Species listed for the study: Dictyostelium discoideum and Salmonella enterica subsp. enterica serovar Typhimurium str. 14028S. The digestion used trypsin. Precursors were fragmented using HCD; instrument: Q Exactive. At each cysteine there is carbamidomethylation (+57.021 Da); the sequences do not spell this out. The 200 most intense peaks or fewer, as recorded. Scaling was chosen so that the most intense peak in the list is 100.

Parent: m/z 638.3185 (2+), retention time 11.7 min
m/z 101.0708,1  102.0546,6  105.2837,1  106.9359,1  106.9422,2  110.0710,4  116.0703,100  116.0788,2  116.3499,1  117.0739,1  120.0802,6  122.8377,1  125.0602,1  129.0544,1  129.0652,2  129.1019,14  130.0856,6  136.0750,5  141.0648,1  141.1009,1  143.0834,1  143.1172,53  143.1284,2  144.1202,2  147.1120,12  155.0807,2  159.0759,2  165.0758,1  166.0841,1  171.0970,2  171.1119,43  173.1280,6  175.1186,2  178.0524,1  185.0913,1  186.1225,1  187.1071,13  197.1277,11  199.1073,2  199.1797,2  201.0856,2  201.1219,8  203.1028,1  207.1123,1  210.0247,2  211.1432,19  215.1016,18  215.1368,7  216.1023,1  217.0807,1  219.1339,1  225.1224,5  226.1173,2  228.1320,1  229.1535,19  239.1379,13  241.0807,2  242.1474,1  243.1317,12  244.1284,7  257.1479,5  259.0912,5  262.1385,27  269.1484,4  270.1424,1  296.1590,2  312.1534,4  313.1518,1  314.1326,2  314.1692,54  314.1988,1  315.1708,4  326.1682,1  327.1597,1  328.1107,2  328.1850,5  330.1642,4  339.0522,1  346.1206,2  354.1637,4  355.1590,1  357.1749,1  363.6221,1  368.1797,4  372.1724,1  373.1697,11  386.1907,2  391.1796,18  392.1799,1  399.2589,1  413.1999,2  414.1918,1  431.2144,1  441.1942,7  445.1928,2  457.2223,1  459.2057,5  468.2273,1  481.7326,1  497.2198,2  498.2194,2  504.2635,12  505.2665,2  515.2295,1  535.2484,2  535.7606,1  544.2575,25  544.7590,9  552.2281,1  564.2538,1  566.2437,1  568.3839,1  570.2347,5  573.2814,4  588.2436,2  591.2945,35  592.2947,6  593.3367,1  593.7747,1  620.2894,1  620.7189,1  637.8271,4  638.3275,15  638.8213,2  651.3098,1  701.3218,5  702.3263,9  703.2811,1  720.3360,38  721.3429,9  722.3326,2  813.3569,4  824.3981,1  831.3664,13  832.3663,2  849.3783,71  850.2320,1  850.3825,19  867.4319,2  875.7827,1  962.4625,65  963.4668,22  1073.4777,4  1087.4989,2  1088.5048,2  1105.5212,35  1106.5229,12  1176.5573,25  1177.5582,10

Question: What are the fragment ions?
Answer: y1 +K = 147.1120, y2 +D = 262.1385, y3 +E = 391.1796, y4 +L = 504.2635, y5 +S = 591.2945, y6 +E = 720.3360, y7 +E = 849.3783, y8 +L = 962.4625, y8(2+) = 481.7326, y9 +E(me) = 1105.5212, y10 +A = 1176.5573, b2 +VA = 171.1119, b3 +E(me) = 314.1692, y1-H2O = 129.1019, y1-NH3 = 130.0856, y2-H2O = 244.1284, y3-H2O = 373.1697, y5-H2O = 573.2814, y6-H2O = 702.3263, y7-H2O = 831.3664, y9-H2O = 1087.4989, y9-H2O(2+) = 544.2575, b3-H2O = 296.1590, a2 = 143.1172, int(SL-CO) = 173.1280, int(AE(me)-CO) = 187.1071, int(SL) = 201.1219, int(AE(me)) = 215.1016, int(LE-CO) = 215.1368, int(ES) = 217.0807, int(LE-H2O) = 225.1224, int(E(me)L-CO) = 229.1535, int(E(me)L-H2O) = 239.1379, int(EE-H2O) = 241.0807, int(LE) = 243.1317, int(E(me)L) = 257.1479, int(EE) = 259.0912, int(ESL-H2O) = 312.1534, int(EES-H2O) = 328.1107, int(AE(me)L) = 328.1850, int(ESL) = 330.1642, int(EES) = 346.1206, int(LEE-H2O) = 354.1637, int(E(me)LE-H2O) = 368.1797, int(LEE) = 372.1724, int(E(me)LE) = 386.1907, int(SLED) = 445.1928, int(LEES) = 459.2057, int(E(me)LEE) = 515.2295, imm(E) = 102.0546, a2 iso1 = 144.1202, int(AE(me)) iso1 = 216.1023, b3 iso1 = 315.1708, y3 iso1 = 392.1799, y4 iso1 = 505.2665, y9-H2O(2+) iso1 = 544.7590, y5 iso1 = 592.2947, y6 iso1 = 721.3429, y7-H2O iso1 = 832.3663, y7 iso1 = 850.3825, y8 iso1 = 963.4668, y9-H2O iso1 = 1088.5048, y9 iso1 = 1106.5229, y10 iso1 = 1177.5582

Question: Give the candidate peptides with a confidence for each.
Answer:
- VAE(me)LEESLEDK	0.90

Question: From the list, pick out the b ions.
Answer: b2 and b3.

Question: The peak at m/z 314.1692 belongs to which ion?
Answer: Ion b3 is the peak at m/z 314.1692: the first 3 residues (VAE), charge 1+.

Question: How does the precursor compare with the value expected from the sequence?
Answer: Compared with the calculated m/z (638.3194), the error amounts to -1.4 ppm.